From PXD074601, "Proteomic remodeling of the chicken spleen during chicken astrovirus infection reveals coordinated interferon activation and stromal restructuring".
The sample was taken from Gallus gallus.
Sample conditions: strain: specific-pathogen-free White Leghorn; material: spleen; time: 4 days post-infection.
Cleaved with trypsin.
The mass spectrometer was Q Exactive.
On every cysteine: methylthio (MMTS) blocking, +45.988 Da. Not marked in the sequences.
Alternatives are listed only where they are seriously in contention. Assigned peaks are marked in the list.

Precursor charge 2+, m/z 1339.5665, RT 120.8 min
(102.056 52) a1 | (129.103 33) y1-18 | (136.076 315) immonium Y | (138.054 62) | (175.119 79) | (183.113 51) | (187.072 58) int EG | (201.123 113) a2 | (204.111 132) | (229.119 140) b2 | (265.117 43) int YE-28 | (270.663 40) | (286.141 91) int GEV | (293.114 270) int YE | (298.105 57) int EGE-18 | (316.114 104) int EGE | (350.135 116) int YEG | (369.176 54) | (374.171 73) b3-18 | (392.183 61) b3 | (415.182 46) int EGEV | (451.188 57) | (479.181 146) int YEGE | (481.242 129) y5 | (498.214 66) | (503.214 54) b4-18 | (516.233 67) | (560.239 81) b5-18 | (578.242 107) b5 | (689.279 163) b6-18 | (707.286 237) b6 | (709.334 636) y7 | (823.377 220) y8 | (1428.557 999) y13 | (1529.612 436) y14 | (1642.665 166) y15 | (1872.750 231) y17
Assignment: EVYEGEVTELTPCETENPMGGYGK
Confidence: 0.90
Formula: C113H172N26O43S3
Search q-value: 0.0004
Precursor neutral mass: 2677.118 Da